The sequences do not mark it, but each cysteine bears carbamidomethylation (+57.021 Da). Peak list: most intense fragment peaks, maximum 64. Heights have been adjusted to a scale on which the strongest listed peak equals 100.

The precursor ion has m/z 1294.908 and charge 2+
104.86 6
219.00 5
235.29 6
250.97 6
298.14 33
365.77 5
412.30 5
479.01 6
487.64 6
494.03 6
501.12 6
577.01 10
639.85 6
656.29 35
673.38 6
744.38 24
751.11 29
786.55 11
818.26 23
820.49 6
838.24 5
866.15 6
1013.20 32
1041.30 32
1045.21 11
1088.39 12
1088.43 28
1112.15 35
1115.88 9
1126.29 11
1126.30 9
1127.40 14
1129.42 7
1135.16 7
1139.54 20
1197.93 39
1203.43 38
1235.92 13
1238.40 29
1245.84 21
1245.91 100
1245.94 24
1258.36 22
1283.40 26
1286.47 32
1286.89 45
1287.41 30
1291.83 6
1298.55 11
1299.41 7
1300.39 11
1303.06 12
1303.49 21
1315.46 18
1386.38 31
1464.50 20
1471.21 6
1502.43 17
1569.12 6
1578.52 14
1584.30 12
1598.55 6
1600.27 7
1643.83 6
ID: DS[+79.9663]GS[+79.9663]DEDFLMEDDDDSDYGSSK - good, 90%
Monoisotopic mass: 2587.7983 Da | Source protein: Nuclear ubiquitous casein and cyclin-dependent kinase substrate 1 (NUCKS1, Q9H1E3) | Taxon: Homo sapiens | Residues whose order the peaks leave open: D1-E6, M10-E11, D13-S16, D17-K22
Labelled peaks: y6 (656.29) | b6 (751.11) | b7 (866.15) | b8 (1013.20) | y10 (1088.39) | b9 (1126.30) | y11 (1203.43) | precursor-H3PO4++ (1245.91) | y12-NH3 (1315.46) | b11 (1386.38)

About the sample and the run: The sample was sourced from Homo sapiens. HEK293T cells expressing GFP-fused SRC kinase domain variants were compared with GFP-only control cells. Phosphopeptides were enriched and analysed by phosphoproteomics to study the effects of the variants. Digestion enzyme: trypsin.